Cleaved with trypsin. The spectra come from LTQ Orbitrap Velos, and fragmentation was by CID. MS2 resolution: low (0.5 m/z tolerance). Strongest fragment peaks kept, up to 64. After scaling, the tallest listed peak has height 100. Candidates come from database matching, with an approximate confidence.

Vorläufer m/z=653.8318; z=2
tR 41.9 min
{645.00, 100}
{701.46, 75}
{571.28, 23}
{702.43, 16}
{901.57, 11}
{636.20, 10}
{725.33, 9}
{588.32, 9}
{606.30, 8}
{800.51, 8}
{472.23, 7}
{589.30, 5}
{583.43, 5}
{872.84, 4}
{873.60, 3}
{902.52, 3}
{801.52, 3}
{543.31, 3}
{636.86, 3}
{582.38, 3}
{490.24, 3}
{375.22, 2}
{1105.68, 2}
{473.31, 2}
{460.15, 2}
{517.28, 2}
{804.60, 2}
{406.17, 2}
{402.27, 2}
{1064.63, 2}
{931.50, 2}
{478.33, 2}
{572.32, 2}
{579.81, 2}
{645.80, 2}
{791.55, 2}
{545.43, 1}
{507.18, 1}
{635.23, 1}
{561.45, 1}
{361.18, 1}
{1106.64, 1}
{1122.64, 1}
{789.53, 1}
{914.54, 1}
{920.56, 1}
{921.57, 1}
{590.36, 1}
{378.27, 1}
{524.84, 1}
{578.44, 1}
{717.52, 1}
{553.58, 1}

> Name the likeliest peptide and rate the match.
* QGGYTVPAMNLR	confident

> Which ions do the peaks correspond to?
490.24 = b5-NH3 | 588.32 = b6-H2O | 606.30 = b6 | 645.00 = parent-H2O++ | 701.46 = y6 | 702.43 = y6 isotope | 800.51 = y7 | 801.52 = y7 isotope | 901.57 = y8 | 902.52 = y8 isotope